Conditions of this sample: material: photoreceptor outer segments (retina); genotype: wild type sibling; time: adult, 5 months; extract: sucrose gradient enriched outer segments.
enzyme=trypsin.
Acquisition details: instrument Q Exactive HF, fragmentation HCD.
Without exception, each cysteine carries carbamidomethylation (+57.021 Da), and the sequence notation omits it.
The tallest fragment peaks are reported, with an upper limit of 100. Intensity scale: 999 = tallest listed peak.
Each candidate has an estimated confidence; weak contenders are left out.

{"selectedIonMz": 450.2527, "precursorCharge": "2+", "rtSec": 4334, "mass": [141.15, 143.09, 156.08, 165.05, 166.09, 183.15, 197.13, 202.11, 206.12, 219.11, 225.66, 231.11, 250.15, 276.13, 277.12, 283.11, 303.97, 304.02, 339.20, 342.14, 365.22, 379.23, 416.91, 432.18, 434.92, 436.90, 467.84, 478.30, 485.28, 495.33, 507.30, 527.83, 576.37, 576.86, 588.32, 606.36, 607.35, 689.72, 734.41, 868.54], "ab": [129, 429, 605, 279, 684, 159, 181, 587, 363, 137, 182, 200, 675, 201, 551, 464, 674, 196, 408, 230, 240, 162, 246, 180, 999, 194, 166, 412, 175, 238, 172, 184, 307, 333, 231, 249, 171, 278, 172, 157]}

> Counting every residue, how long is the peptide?
It has 8 residues.

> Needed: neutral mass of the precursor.
It comes to 898.491 Da, via (m/z − 1.00728) × 2.

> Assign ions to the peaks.
166.09 → y1+
197.13 → b2+
250.15 → b3-H2O+
276.13 → y2-H2O+
277.12 → y2-NH3+
339.20 → int. PLQ
365.22 → b4+
379.23 → int. PAPL
478.30 → b5+
606.36 → b6+
734.41 → b7+

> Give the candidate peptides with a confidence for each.
VPAPLQQF
Confidence: 98%

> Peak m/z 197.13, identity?
The peak at m/z 197.13 belongs to b2+, i.e. the first 2 residues (VP), charge 1+.

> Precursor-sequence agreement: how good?
The m/z should be 450.2529 in theory, so the error is -0.5 ppm.